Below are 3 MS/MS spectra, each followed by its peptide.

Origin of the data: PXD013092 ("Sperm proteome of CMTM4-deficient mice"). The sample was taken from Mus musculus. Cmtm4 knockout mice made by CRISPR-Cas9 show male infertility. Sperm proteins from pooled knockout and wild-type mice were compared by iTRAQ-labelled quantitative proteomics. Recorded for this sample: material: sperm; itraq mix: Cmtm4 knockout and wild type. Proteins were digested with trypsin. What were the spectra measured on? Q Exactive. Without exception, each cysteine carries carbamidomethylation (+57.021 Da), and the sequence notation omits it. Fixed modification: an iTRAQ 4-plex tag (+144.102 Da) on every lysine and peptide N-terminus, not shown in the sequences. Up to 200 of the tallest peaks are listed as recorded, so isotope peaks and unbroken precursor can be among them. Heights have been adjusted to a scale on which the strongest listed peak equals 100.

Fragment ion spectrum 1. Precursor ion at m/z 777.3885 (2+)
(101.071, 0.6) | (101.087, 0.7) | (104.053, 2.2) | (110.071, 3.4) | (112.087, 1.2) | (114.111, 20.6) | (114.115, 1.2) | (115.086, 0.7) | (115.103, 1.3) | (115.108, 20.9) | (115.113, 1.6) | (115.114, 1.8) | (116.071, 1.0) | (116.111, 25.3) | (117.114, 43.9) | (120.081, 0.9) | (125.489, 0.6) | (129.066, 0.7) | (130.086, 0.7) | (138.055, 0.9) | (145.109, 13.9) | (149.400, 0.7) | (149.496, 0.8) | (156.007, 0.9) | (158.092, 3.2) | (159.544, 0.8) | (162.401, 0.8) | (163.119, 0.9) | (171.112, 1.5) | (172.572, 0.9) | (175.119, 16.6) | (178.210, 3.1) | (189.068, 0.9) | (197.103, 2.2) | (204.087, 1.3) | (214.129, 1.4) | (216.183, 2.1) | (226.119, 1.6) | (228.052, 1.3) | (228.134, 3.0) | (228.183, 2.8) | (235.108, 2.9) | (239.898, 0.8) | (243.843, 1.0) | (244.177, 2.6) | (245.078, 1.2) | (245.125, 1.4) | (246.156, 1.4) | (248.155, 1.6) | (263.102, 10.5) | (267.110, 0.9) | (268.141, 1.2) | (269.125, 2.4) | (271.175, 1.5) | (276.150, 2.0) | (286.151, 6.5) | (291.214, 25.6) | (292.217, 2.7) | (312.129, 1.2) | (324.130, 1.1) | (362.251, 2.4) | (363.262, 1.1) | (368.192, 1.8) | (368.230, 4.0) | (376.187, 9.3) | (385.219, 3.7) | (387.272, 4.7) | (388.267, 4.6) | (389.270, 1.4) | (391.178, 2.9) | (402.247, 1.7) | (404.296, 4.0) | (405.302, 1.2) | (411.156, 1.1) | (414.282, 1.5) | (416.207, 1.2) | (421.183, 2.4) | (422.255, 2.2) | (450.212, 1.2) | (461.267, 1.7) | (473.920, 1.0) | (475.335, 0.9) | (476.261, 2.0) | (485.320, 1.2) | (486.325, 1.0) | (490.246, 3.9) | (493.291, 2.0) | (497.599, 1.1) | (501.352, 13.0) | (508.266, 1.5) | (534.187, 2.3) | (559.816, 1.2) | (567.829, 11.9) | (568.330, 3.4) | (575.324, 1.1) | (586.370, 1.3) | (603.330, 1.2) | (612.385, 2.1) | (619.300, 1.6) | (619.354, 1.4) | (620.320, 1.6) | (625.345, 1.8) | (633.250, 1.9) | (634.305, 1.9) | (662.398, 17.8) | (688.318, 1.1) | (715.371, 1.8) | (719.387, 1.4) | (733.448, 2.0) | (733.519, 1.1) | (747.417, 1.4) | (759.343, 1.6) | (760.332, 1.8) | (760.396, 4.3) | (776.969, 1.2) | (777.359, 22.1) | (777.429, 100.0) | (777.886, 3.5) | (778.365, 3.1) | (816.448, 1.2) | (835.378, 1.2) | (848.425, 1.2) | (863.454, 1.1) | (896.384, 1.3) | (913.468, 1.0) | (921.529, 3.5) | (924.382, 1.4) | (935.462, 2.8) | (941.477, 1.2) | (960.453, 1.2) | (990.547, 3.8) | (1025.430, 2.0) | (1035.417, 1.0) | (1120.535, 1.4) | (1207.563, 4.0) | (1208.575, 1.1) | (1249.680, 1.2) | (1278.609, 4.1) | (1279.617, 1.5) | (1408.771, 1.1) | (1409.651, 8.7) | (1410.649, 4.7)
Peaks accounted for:
- 101.071: imm(Q)
- 104.053: imm(M)
- 112.087: imm(R-NH3)
- 114.111: reporter ion
- 114.115: reporter ion
- 115.103: reporter ion
- 115.108: reporter ion
- 115.113: reporter ion
- 115.114: reporter ion
- 116.111: reporter ion
- 117.114: reporter ion
- 145.109: cleaved tag
- 158.092: y1-NH3
- 175.119: y1
- 245.125: y2-NH3
- 248.155: a1
- 276.150: b1
- 416.207: b3-H2O
- 450.212: y4
- 619.300: b5
- 620.320: y6
- 688.318: b6-H2O
- 719.387: y7
- 835.378: b7
- 848.425: y8
- 935.462: y9
- 1120.535: y11
- 1207.563: y12
- 1208.575: y12 isotope
- 1278.609: y13
- 1279.617: y13 isotope
Plausible peptides:
#1 MASGQSEVAVGMSR (90%)
Explained intensity: 31%

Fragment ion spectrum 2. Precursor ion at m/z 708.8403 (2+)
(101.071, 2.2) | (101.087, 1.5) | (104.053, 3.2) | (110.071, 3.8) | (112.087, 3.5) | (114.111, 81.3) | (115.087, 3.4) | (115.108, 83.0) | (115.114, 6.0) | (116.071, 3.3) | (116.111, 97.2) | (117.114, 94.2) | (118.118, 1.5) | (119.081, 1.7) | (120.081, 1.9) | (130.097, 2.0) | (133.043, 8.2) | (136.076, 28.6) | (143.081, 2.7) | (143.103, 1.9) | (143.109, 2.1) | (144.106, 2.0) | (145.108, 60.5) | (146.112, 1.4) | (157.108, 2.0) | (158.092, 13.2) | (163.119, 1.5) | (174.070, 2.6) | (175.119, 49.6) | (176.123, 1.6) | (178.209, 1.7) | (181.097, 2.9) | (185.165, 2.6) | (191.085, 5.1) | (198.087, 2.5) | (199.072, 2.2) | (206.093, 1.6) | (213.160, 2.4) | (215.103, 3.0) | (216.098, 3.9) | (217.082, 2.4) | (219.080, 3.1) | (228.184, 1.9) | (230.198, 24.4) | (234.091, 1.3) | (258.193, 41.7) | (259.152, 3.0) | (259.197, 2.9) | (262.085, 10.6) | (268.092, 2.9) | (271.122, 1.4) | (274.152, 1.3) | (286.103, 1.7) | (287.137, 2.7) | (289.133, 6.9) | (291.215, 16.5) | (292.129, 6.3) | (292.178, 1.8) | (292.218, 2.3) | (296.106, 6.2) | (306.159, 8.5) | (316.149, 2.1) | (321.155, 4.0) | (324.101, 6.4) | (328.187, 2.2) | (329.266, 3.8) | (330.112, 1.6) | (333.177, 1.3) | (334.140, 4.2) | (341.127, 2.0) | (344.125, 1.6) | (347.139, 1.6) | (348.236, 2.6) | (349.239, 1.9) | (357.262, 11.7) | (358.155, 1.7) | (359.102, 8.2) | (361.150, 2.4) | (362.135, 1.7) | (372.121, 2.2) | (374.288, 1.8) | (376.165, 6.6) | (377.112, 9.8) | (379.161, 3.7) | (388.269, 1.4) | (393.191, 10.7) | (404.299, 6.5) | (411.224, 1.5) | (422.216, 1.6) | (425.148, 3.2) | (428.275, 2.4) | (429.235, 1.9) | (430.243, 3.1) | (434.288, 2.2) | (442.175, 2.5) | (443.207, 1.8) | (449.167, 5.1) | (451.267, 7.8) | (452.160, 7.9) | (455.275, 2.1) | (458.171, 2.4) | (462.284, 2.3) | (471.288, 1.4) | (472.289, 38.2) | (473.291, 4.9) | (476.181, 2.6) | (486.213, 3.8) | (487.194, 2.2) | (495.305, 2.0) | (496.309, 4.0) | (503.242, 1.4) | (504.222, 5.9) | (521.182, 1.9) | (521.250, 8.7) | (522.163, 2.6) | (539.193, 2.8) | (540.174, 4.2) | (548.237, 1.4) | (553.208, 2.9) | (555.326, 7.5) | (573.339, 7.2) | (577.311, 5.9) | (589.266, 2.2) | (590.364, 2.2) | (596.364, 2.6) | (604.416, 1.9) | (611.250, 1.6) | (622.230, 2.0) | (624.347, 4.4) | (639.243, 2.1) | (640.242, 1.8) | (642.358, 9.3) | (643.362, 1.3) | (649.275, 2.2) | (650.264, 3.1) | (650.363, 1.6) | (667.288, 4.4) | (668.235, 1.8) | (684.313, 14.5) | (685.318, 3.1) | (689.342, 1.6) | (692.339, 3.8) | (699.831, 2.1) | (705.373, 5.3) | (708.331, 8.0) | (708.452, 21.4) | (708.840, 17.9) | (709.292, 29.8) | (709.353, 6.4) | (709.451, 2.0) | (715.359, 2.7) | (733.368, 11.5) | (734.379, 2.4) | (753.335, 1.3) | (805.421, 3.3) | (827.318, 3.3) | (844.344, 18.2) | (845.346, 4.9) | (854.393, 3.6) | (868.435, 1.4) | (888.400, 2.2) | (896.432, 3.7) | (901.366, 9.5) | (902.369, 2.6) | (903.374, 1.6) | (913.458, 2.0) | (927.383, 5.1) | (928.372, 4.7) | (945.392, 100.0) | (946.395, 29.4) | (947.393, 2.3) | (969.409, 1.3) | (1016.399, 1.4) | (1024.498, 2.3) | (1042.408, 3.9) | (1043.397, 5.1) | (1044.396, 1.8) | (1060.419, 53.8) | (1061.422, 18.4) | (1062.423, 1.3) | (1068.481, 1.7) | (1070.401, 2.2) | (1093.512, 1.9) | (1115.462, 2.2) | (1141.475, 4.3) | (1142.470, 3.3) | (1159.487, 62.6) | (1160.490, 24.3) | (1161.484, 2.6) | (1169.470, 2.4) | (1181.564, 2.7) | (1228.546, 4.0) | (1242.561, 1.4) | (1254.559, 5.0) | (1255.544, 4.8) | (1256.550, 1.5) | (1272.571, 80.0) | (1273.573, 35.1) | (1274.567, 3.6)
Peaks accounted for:
- 101.071: imm(Q)
- 104.053: imm(M)
- 112.087: imm(R-NH3)
- 114.111: reporter ion
- 115.108: reporter ion
- 115.114: reporter ion
- 116.111: reporter ion
- 117.114: reporter ion
- 118.118: reporter ion isotope
- 133.043: imm(C(cam))
- 136.076: imm(Y)
- 145.108: cleaved tag
- 146.112: cleaved tag isotope
- 157.108: y1-H2O
- 158.092: y1-NH3
- 175.119: y1
- 176.123: y1 isotope
- 191.085: SM-CO internal
- 198.087: QS-H2O internal
- 199.072: DT-H2O internal
- 215.103: VD internal
- 216.098: QS internal
- 217.082: DT internal
- 219.080: SM internal
- 230.198: a1
- 234.091: TC-CO internal
- 258.193: b1
- 259.197: b1 isotope
- 262.085: TC internal
- 289.133: y2-NH3
- 292.129: YQ internal
- 296.106: CY-CO internal
- 306.159: y2
- 316.149: VDT internal
- 324.101: CY internal
- 329.266: a2
- 347.139: QSM internal
- 357.262: b2
- 359.102: DTC-H2O internal
- 361.150: YQS-H2O internal
- 376.165: y3-NH3
- 377.112: DTC internal
- 379.161: YQS internal
- 393.191: y3
- 425.148: TCY internal
- 452.160: CYQ internal
- 472.289: b3
- 473.291: b3 isotope
- 476.181: VDTC internal
- 503.242: y4-H2O
- 504.222: y4-NH3
- 521.250: y4
- 539.193: CYQS internal
- 540.174: DTCY internal
- 553.208: TCYQ internal
- 555.326: b4-H2O
- 573.339: b4
- 667.288: y5-NH3
- 684.313: y5
- 685.318: y5 isotope
- 699.831: p-H2O²⁺
- 705.373: a5
- 708.840: p²⁺
- 715.359: b5-H2O
- 733.368: b5
- 827.318: y6-NH3
- 844.344: y6
- 845.346: y6 isotope
- 868.435: a6
- 896.432: b6
- 927.383: y7-H2O
- 928.372: y7-NH3
- 945.392: y7
- 946.395: y7 isotope
- 947.393: y7 2nd isotope
- 1024.498: b7
- 1042.408: y8-H2O
- 1043.397: y8-NH3
- 1044.396: y8-NH3 isotope
- 1060.419: y8
- 1061.422: y8 isotope
- 1062.423: y8 2nd isotope
- 1093.512: b8-H2O
- 1141.475: y9-H2O
- 1142.470: y9-H2O isotope
- 1159.487: y9
- 1160.490: y9 isotope
- 1161.484: y9 2nd isotope
- 1242.561: b9
Plausible peptides:
#1 LVDTCYQSMR (99%)
Explained intensity: 73%

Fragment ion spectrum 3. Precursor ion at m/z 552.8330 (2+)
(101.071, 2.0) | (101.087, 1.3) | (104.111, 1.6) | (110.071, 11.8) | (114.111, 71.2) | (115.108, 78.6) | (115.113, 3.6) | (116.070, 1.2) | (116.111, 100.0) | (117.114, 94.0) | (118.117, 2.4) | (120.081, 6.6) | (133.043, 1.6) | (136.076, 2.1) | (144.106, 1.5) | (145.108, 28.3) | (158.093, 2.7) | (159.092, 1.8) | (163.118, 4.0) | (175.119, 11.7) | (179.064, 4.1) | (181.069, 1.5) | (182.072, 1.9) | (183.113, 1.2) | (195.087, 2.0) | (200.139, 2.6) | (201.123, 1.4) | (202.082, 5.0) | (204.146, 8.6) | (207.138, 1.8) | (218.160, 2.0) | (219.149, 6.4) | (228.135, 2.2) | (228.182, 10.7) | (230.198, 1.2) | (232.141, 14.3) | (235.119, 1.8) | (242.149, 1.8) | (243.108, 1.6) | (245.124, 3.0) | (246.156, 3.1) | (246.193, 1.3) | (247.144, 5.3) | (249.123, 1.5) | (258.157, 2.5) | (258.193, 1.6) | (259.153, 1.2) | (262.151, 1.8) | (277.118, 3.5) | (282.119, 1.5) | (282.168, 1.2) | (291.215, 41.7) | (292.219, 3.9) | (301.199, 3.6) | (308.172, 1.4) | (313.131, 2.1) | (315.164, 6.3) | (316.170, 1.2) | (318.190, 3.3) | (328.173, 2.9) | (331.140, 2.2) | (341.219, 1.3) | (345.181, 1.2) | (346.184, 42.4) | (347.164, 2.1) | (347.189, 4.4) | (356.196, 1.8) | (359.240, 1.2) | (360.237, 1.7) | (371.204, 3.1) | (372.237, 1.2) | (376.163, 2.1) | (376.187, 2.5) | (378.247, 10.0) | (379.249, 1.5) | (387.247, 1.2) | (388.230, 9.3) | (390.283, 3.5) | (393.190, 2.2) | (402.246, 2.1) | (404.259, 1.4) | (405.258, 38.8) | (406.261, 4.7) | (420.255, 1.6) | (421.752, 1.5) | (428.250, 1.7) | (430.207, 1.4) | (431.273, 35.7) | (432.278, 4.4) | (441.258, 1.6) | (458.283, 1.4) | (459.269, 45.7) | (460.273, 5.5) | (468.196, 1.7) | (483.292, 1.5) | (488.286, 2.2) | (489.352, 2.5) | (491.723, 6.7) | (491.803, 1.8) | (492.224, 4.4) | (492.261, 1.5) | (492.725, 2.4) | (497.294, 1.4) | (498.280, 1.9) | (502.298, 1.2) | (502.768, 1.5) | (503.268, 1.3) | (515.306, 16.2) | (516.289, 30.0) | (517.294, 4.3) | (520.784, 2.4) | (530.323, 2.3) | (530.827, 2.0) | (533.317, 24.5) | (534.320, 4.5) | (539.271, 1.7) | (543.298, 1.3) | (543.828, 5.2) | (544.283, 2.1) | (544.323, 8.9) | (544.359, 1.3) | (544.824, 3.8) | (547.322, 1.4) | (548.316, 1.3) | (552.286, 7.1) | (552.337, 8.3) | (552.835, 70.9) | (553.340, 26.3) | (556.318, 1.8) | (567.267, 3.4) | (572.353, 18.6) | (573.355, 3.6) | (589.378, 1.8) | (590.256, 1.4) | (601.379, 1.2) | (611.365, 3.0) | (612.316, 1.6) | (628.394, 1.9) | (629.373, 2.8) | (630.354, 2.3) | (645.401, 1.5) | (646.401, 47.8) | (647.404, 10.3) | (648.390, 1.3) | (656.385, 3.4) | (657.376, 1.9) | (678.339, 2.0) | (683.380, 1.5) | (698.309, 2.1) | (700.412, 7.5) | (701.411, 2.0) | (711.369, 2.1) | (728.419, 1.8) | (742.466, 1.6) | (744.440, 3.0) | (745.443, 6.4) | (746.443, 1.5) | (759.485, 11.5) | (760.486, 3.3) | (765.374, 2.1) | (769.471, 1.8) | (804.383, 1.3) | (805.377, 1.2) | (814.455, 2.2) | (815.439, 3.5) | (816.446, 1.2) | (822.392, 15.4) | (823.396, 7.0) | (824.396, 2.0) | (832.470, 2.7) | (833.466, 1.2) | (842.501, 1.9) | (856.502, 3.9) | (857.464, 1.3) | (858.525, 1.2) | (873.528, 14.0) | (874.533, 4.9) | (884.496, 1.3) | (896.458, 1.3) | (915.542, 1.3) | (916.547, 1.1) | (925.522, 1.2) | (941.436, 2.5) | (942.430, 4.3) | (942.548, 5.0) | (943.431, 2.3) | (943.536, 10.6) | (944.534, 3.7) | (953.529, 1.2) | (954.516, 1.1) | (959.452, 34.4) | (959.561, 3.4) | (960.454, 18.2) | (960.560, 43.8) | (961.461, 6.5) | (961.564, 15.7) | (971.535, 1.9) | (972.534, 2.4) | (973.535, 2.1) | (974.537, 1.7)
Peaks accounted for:
- 101.071: imm(Q)
- 114.111: reporter ion
- 115.108: reporter ion
- 115.113: reporter ion
- 116.111: reporter ion
- 117.114: reporter ion
- 118.117: reporter ion isotope
- 145.108: cleaved tag
- 200.139: NI-CO internal
- 204.146: a1
- 228.135: NI internal
- 232.141: b1
- 242.149: LQ internal
- 243.108: QN internal
- 291.215: y1
- 292.219: y1 isotope
- 318.190: a2
- 328.173: b2-H2O
- 341.219: NIL internal
- 346.184: b2
- 347.189: b2 isotope
- 356.196: LQN internal
- 387.247: y2-H2O
- 388.230: y2-NH3
- 405.258: y2
- 406.261: y2 isotope
- 431.273: a3
- 432.278: a3 isotope
- 441.258: b3-H2O
- 459.269: b3
- 460.273: b3 isotope
- 515.306: y3-H2O
- 516.289: y3-NH3
- 517.294: y3-NH3 isotope
- 533.317: y3
- 534.320: y3 isotope
- 543.828: p-H2O²⁺
- 544.323: p-NH3²⁺
- 544.359: a4
- 544.824: p-NH3²⁺ isotope
- 552.835: p²⁺
- 553.340: p²⁺ isotope
- 572.353: b4
- 573.355: b4 isotope
- 628.394: y4-H2O
- 629.373: y4-NH3
- 646.401: y4
- 647.404: y4 isotope
- 683.380: b5-NH3
- 700.412: b5
- 701.411: b5 isotope
- 759.485: y5
- 760.486: y5 isotope
- 814.455: b6
- 856.502: y6-NH3
- 873.528: y6
- 874.533: y6 isotope
Plausible peptides:
#1 SNILQNK (99%)
Explained intensity: 67%